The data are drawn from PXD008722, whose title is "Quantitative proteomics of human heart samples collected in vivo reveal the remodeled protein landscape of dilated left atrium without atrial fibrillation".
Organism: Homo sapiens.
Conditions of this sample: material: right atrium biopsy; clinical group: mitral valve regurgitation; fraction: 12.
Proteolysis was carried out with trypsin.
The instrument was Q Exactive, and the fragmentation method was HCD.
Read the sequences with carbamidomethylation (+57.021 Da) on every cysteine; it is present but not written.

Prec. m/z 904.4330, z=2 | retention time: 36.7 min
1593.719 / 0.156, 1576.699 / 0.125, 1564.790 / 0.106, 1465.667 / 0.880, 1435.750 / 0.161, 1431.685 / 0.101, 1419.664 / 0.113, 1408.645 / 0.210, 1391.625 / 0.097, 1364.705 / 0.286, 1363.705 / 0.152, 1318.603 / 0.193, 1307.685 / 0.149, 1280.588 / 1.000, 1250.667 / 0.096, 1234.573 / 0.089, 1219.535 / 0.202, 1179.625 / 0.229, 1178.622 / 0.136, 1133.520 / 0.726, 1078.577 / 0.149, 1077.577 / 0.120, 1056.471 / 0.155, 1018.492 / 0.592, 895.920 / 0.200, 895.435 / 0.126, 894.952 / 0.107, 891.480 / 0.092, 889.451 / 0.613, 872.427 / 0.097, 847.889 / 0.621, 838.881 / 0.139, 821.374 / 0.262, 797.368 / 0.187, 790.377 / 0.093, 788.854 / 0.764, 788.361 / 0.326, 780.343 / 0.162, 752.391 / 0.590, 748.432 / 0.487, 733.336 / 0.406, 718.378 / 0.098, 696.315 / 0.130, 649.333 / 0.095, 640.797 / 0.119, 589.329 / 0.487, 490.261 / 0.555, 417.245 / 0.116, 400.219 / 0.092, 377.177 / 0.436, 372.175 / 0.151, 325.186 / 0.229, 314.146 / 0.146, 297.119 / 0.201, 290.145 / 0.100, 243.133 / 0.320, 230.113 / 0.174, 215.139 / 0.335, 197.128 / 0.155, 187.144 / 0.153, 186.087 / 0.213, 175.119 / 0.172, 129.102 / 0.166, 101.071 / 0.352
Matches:
1. ITQGQFDEHYVLSS[+27.9949]R | moderate, 80%
2. ITQGQFDEHYVLS[+27.9949]SR | very weak, 5%
Protein: Creatine kinase S-type, mitochondrial (CKMT2, P17540)
Residues: 150-164
Ions assigned for the first candidate:
- 175.119: y1
- 290.145: y2
- 377.177: y3
- 490.261: y4
- 589.329: y5
- 752.391: y6
- 889.451: y7
- 1018.492: y8
- 1133.520: y9
- 1280.588: y10
- 640.797: y10(2+)
- 1408.645: y11
- 1465.667: y12
- 733.336: y12(2+)
- 1593.719: y13
- 797.368: y13(2+)
- 847.889: y14(2+)
- 215.139: b2
- 400.219: b4
- 790.377: b7
- 1056.471: b9
- 1219.535: b10
- 1318.603: b11
- 1431.685: b12
- 872.427: y7-17
- 1391.625: y11-17
- 696.315: y11-17(2+)
- 1576.699: y13-17
- 788.361: y13-18(2+)
- 788.854: y13-17(2+)
- 838.881: y14-18(2+)
- 197.128: b2-18
- 325.186: b3-18
- 187.144: a2
- 895.920: prec-17(2+)
- 186.087: internal QG
- 230.113: internal TQ
- 314.146: internal QGQ
- 101.071: immonium Q